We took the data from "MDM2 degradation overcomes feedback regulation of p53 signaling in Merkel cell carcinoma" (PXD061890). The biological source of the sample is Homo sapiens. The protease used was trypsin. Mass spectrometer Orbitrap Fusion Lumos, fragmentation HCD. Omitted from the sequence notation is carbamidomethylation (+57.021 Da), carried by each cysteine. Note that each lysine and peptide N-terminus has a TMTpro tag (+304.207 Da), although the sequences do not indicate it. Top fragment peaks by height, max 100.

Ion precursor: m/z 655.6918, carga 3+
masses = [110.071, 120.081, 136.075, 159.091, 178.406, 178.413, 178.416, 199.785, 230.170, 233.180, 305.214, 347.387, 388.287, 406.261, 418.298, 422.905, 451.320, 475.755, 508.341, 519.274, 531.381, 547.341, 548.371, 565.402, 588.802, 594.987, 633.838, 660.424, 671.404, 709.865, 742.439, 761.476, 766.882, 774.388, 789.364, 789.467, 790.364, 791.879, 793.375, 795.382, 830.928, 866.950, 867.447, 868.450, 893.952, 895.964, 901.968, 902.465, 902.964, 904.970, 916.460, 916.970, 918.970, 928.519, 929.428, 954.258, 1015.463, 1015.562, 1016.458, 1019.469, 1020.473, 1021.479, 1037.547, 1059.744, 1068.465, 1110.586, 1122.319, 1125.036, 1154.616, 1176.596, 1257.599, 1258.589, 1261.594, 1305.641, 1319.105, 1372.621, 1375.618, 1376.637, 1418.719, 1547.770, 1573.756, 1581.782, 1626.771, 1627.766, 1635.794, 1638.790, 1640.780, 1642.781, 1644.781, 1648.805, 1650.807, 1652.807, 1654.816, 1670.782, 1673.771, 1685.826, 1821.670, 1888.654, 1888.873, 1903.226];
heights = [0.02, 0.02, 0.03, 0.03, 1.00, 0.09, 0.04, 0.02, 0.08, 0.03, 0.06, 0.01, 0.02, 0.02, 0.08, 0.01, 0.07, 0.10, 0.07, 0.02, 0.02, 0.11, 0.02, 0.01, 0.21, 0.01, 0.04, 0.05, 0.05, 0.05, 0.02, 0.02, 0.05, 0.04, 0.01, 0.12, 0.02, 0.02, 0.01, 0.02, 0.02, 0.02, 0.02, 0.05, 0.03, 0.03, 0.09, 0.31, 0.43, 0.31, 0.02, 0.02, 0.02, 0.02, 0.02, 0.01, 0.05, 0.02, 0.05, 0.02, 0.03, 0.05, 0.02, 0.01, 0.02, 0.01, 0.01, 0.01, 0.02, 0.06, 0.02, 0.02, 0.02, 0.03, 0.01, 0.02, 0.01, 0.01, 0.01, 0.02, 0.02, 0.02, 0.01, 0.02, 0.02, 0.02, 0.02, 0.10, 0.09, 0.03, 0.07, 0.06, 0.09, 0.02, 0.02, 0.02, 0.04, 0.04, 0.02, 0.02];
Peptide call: LEIEPEWAYGK and a sodium ion in place of a proton (+21.982 Da), position not fixed by the fragments
Est. probability: 90%
Precursor neutral mass: 1964.054 Da
Peak assignments:
- y1, 451.320
- y2, 508.341
- y3, 671.404
- y4, 742.439
- y5, 928.519
- y7, 1176.596
- y7 2+, 588.802
- y8, 1305.641
- y9, 1418.719
- y9 2+, 709.865
- y10, 1547.770
- y10 2+, 774.388
- b1, 418.298
- b2, 547.341
- b3, 660.424
- b4, 789.467
- b6, 1037.547
- a4, 761.476
- Y immonium, 136.075
- W immonium, 159.091
- intact tag, 305.214